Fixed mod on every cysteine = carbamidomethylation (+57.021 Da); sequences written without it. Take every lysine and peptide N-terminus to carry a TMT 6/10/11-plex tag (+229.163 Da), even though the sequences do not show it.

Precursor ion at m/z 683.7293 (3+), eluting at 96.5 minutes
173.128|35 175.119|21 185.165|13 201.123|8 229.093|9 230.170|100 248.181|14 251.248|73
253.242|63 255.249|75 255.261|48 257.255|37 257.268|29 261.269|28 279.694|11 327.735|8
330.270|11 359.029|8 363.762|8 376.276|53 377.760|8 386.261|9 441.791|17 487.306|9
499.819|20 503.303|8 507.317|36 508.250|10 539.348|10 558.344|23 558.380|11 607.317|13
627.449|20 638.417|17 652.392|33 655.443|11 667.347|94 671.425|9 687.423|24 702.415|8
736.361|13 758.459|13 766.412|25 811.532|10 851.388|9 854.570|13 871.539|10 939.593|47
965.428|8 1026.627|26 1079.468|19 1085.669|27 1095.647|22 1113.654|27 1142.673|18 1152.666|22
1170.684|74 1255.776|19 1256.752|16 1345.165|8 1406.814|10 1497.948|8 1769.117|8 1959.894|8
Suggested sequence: RVAVVGAGSSGLVCMK (almost certain)
Chemical formula: C82[13C]8H159N23[15N]2O24S2 | Explained intensity: 43% | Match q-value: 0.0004 | Observed mass: 2048.166 Da | Residues the ladder does not order: R1-V4
Assigned peaks: tag ion (230.170), y1 (376.276), b5²⁺ (377.760), b7²⁺ (441.791), y2 (507.317), b3-NH3 (539.348), a4 (627.449), b4-NH3 (638.417), b4 (655.443), y3 (667.347), y4 (766.412), b6 (811.532), b8 (939.593), b9 (1026.627), a10 (1085.669), b10-H2O (1095.647), b10 (1113.654), b11-H2O (1152.666), b11 (1170.684)

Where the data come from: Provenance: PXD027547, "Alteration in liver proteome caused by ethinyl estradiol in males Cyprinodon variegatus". The origin of the sample is Cyprinodon variegatus. Experimental condition: run type: fraction series; material: liver; sex: male; TMT mix: 5 ethinyl estradiol 100 ng/L pools and 5 solvent control (DMSO) pools; time: 7 days exposure. Digestion of the proteins employed trypsin. Data were collected on LTQ Orbitrap Elite.